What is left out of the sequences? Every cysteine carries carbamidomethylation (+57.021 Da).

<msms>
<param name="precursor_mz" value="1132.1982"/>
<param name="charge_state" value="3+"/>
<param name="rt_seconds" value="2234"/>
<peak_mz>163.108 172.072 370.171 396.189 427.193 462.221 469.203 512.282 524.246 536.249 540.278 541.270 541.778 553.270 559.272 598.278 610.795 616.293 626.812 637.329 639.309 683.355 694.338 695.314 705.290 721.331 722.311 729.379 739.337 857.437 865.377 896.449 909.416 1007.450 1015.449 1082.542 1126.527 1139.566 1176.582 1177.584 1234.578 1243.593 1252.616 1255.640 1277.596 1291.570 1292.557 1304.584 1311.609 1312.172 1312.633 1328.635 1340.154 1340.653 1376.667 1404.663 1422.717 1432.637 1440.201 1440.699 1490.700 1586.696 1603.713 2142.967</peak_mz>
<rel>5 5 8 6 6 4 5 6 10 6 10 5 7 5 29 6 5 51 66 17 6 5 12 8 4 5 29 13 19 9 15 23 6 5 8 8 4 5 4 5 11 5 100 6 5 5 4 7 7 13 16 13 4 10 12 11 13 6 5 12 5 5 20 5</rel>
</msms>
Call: GNVGPQGEP(+15.99)GPP(+15.99)GQQGNP(+15.99)GAQGLP(+15.99)GPQGAIGP(+15.99)P(+15.99)GEK (doubtful)
Ions assigned: b2 at 172.07; int. P(+15.99)GAQ at 370.17; int. PP(+15.99)GQ at 396.19; int. P(+15.99)GQQ at 427.19; int. PP(+15.99)GQQ at 524.25; b6-NH3 at 536.25; int. P(+15.99)GAQGL at 540.28; y5-H2O at 541.27; y11^2 at 541.78; b6 at 553.27; y5 at 559.27; y6-H2O at 598.28; y6 at 616.29; y13^2 at 626.81; y14^2 at 683.36; b8-H2O at 721.33; b8-NH3 at 722.31; y7 at 729.38; b8 at 739.34; y9 at 857.44; y19^2 at 896.45; b10 at 909.42; y11 at 1082.54; parent-NH3^3 at 1126.53; y12 at 1139.57; y26-H2O^2 at 1234.58; y26^2 at 1243.59; y13 at 1252.62; b14 at 1304.58; y28^2 at 1328.64; y15 at 1422.72; b15 at 1432.64; b17-NH3 at 1586.70; b17 at 1603.71; b23 at 2142.97

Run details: This one is from Rattus norvegicus. Conditions of this sample: material: decellularized polycaprolactone fiber reinforced biotube. Enzyme used for proteolysis: trypsin. The instrument was Orbitrap Fusion, and the fragmentation method was HCD.